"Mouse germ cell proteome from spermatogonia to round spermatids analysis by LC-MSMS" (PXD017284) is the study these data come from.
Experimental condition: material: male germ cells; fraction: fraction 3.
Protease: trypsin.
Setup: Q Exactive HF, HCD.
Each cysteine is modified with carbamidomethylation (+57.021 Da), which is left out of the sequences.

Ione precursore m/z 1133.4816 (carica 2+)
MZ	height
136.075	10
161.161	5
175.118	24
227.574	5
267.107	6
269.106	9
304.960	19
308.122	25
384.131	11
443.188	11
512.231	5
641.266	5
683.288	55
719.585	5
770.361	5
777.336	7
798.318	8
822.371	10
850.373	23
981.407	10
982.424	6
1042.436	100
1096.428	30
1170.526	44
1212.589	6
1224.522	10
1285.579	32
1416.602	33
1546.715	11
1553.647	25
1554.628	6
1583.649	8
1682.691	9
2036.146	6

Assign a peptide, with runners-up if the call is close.
YSGYLEHMDKPFDSNCFR [almost certain, 99%]

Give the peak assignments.
136.075 is immonium Y, 175.118 is y(1), 267.107 is internal EH, 269.106 is internal HM, 308.122 is b(3), 384.131 is internal HMD, 683.288 is y(5), 777.336 is y(12) 2+, 798.318 is y(6), 822.371 is a(7), 850.373 is b(7), 981.407 is b(8), 1042.436 is y(8), 1096.428 is b(9), 1170.526 is y(9), 1224.522 is b(10), 1285.579 is y(10), 1416.602 is y(11), 1553.647 is y(12), 1583.649 is b(13), 1682.691 is y(13)

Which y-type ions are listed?
y1, y5, y6, y8, y9, y10, y11, y12 and y13.

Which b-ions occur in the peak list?
b3, b7, b8, b9, b10 and b13.